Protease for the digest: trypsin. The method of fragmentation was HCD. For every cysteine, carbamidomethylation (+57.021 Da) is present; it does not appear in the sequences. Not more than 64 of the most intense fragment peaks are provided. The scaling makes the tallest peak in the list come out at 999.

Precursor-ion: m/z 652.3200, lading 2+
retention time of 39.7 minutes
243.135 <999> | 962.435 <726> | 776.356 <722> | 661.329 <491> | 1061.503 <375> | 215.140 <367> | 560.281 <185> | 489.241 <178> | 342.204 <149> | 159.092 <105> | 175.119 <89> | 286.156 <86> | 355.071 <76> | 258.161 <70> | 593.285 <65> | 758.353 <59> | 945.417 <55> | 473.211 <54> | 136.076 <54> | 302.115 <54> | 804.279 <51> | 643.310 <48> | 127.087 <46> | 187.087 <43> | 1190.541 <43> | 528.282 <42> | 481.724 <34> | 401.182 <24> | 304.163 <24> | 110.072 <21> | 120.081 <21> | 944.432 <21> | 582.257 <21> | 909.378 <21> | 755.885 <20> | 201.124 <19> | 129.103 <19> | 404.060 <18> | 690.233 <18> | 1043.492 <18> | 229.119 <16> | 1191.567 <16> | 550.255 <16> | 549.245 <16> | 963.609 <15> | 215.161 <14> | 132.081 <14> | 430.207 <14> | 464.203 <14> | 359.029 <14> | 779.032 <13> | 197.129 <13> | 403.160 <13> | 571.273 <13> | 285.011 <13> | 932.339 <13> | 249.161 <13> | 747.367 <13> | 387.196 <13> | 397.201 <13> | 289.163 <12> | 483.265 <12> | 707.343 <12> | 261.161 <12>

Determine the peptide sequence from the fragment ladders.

Converting the precursor at m/z 652.3200 (2+) to neutral mass gives 1302.625 Da.

Reading from the C-terminal end, the y series starts at water plus a proton (19.018):
y1 175.119: +156.101 = R
y2 304.163: +129.044 = E
y4 489.241: +185.078 = possibly A + N, or G + Q
y5 560.281: +71.040 = A
y6 661.329: +101.048 = T
y7 776.356: +115.027 = D
y8 962.435: +186.079 = W
y9 1061.503: +99.068 = V
y10 1190.541: +129.038 = maybe E
The whole peptide (MH+) lies 113.09 above the last y ion, matching L/I

b series, reading in from the N-terminus, initial value a proton (1.007):
b2 243.135: +242.128 = possibly E + L/I, or K + N
b3 342.204: +99.069 = V
b4 528.282: +186.078 = W
b5 643.310: +115.028 = D

Combined: L<gap 129.038>VWDTA<gap 185.078>ER. These steps give only the mass of each gap. L = Leu or Ile.

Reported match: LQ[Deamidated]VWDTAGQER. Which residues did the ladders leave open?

Gap 129.038 -> Q[Deamidated] (129.043)
Gap 185.078 -> GQ (185.080)
The peptide's calculated mass is 1302.620 Da.

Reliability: 99%
Peak identities:
  175.119 y1
  304.163 y2
  489.241 y4
  560.281 y5
  661.329 y6
  776.356 y7
  962.435 y8
  481.724 y8^2
  1061.503 y9
  1190.541 y10
  243.135 b2
  342.204 b3
  528.282 b4
  643.310 b5
  944.432 y8-H2O
  945.417 y8-NH3
  473.211 y8-NH3^2
  1043.492 y9-H2O
  215.140 a2
  201.124 internal-Q[Deamidated]V-CO
  229.119 internal-Q[Deamidated]V
  258.161 internal-VW-CO
  286.156 internal-VW
  302.115 internal-WD
  401.182 internal-VWD
  403.160 internal-WDT
  159.092 W immonium